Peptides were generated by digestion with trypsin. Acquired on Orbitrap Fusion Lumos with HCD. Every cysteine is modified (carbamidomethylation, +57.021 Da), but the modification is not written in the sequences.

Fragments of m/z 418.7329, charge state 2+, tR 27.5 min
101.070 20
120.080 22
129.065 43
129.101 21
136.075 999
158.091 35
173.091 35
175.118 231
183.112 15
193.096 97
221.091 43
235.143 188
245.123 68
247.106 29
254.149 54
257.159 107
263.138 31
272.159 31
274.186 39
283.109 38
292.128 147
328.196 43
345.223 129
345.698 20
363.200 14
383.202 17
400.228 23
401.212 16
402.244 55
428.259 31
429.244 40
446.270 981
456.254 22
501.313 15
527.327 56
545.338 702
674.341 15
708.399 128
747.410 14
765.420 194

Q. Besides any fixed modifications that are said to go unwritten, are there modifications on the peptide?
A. No.

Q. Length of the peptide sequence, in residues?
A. Its length is 8 residues.

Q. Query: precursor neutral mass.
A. With 1.00728 as the proton mass, (m/z − 1.00728) × 2 = 835.451 Da.

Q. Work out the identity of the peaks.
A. 101.070 a2, 129.065 b2, 136.075 imm Y, 158.091 y1-NH3, 173.091 TA internal, 175.118 y1, 193.096 GY-CO internal, 221.091 GY internal, 235.143 YV-CO internal, 254.149 VTA-H2O internal, 257.159 y2-NH3, 263.138 YV internal, 272.159 VTA internal, 274.186 y2, 292.128 b3, 328.196 y3-NH3, 345.223 y3, 345.698 y6-H2O++, 428.259 y4-H2O, 429.244 y4-NH3, 446.270 y4, 527.327 y5-H2O, 545.338 y5, 708.399 y6, 747.410 y7-H2O, 765.420 y7

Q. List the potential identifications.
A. AGYVTAVR
Probability correct: 99%

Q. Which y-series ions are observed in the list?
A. y1, y2, y3, y4, y5, y6 and y7.

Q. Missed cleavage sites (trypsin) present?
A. There are none.

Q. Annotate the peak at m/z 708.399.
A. What appears at m/z 708.399 is y6, namely the last 6 residues (YVTAVR), charge 1+.